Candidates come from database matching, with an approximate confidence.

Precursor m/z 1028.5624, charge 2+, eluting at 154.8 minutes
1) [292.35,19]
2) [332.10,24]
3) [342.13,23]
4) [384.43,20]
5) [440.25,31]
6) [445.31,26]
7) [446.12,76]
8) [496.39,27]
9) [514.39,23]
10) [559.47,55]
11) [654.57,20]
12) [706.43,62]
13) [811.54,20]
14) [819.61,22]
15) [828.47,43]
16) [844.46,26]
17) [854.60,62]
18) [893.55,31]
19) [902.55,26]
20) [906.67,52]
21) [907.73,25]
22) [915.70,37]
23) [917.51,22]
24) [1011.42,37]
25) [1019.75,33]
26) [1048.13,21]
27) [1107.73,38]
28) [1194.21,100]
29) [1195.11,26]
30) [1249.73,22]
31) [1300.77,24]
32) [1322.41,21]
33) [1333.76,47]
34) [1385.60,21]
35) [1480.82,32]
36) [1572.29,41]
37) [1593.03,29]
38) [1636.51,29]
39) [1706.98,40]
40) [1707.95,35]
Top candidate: TFTPSESLSSLSLFLSLAR (confidence 90%)
Mods: none
Calculated monoisotopic mass: 2055.0888 Da
Mass error: +10.4 ppm
Matched intensity: 31%
Cleavages seen: 6 of 18
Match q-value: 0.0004
Protein match: Uncharacterized protein YbjX (ybjX, P75829)
Position in protein: 22-40
Order not shown by the fragments: T1-T3, P4-L11, S16-R19
Assigned peaks:
1) [292.35,19] <n/a>
2) [332.10,24] <b3-H2O>
3) [342.13,23] <n/a>
4) [384.43,20] <n/a>
5) [440.25,31] <n/a>
6) [445.31,26] <n/a>
7) [446.12,76] <y4>
8) [496.39,27] <n/a>
9) [514.39,23] <n/a>
10) [559.47,55] <y5>
11) [654.57,20] <n/a>
12) [706.43,62] <y6>
13) [811.54,20] <n/a>
14) [819.61,22] <y7>
15) [828.47,43] <n/a>
16) [844.46,26] <n/a>
17) [854.60,62] <n/a>
18) [893.55,31] <n/a>
19) [902.55,26] <n/a>
20) [906.67,52] <y8>
21) [907.73,25] <y8 M+1>
22) [915.70,37] <n/a>
23) [917.51,22] <n/a>
24) [1011.42,37] <n/a>
25) [1019.75,33] <n/a>
26) [1048.13,21] <n/a>
27) [1107.73,38] <n/a>
28) [1194.21,100] <n/a>
29) [1195.11,26] <n/a>
30) [1249.73,22] <n/a>
31) [1300.77,24] <n/a>
32) [1322.41,21] <n/a>
33) [1333.76,47] <n/a>
34) [1385.60,21] <n/a>
35) [1480.82,32] <n/a>
36) [1572.29,41] <n/a>
37) [1593.03,29] <b15-H2O or y15-NH3>
38) [1636.51,29] <n/a>
39) [1706.98,40] <y16>
40) [1707.95,35] <y16 M+1>

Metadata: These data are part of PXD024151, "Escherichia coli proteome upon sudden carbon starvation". Source organism: Escherichia coli. Sample details: material: cells. The digesting enzyme was trypsin. MS instrument: LTQ Orbitrap Elite | fragmentation: CID. Fragment masses are of low resolution, good to about 0.5 m/z.